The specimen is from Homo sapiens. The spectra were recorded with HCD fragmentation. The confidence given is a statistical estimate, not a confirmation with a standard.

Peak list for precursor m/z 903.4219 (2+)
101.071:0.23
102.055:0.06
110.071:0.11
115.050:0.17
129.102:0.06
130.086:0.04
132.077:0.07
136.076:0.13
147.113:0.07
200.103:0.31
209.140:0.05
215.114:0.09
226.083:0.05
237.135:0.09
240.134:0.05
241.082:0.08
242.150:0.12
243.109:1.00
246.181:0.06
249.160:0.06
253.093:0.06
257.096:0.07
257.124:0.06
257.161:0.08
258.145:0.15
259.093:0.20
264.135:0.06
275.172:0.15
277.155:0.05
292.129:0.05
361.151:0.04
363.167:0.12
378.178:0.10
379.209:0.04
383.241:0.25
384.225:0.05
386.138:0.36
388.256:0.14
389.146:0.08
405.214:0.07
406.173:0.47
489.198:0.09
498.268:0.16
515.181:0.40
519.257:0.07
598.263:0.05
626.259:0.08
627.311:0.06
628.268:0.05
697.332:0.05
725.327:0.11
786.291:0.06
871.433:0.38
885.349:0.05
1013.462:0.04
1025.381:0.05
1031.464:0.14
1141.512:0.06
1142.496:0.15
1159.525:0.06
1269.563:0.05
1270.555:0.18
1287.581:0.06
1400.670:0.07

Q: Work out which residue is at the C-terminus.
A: Lysine (K).

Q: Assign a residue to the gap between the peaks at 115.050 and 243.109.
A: Gap of 128.059 observed, consistent with residue mass 128.059 for glutamine (Q).

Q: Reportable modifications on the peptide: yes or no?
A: Yes. Modification list: carbamylation on the N-terminus and carbamidomethylation on C7.

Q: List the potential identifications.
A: [+43.0058]-AQYLQQC[+57.0215]PFEDHVK (prob. 0.99)

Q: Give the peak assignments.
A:
147.113,y1+
246.181,y2+
383.241,y3+
498.268,y4+
627.311,y5+
871.433,y7+
1031.464,y8+
1159.525,y9+
1287.581,y10+
1400.670,y11+
115.050,b1+
243.109,b2+
406.173,b3+
519.257,b4+
129.102,y1-H2O+
130.086,y1-NH3+
1013.462,y8-H2O+
1141.512,y9-H2O+
1142.496,y9-NH3+
1269.563,y10-H2O+
1270.555,y10-NH3+
226.083,b2-NH3+
389.146,b3-NH3+
215.114,a2+
378.178,a3+
209.140,internal HV-CO
237.135,internal HV
242.150,internal LQ
249.160,internal YL-CO
253.093,internal DH
257.124,internal QQ
264.135,internal QY-CO
277.155,internal YL
292.129,internal QY
405.214,internal QYL
489.198,internal PFED
626.259,internal PFEDH
725.327,internal PFEDHV
101.071,imm. Q
102.055,imm. E
110.071,imm. H
136.076,imm. Y

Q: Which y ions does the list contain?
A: y1, y2, y3, y4, y5, y7, y8, y9, y10 and y11.

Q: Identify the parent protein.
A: Albumin (ALB, P02768), residues 52 to 65.

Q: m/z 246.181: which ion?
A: m/z 246.181 is y2+: the last 2 residues (VK), charge 1+.

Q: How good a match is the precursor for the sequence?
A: Computed m/z 903.4174, giving +5.0 ppm error.